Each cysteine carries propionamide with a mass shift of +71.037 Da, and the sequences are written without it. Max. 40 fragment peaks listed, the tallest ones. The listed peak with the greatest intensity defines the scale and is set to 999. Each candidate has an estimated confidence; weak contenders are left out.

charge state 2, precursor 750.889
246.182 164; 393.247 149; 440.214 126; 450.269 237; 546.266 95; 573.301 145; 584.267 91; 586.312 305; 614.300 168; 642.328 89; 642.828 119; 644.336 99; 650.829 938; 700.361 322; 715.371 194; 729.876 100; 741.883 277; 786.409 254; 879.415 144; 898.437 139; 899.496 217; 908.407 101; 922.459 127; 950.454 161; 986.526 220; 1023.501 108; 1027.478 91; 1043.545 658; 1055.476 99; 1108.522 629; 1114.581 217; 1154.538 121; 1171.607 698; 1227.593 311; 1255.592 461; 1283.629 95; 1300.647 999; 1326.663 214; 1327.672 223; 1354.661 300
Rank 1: unknown

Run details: Species of origin: Homo sapiens. Recorded for this sample: material: cerebral cortex; clinical group: chronic traumatic encephalopathy; extract: sarkosyl-insoluble fraction. Protease: trypsin. Instrument used: timsTOF Pro.